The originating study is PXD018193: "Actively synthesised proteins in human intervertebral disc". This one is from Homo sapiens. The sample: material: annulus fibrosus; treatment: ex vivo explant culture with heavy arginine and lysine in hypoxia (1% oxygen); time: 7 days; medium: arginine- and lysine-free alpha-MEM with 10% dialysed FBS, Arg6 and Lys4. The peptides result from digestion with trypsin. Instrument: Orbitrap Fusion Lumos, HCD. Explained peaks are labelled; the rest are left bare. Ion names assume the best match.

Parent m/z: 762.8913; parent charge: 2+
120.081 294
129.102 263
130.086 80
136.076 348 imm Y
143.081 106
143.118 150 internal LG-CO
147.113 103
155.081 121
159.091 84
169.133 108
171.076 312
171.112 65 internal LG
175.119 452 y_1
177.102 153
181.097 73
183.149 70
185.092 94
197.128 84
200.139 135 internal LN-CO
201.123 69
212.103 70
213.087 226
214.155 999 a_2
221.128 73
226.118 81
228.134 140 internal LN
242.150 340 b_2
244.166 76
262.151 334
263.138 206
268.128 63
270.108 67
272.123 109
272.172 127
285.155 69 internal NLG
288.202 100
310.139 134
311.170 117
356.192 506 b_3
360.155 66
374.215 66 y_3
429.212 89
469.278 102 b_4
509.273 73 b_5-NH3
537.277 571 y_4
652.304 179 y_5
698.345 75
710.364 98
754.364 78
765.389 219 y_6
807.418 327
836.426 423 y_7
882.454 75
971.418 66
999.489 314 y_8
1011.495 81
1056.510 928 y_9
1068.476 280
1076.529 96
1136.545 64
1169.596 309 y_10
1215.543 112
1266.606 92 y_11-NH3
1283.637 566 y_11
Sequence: [Carbamidomethyl]-ALNLGYALDYAQR - 65%; or anything else - 35%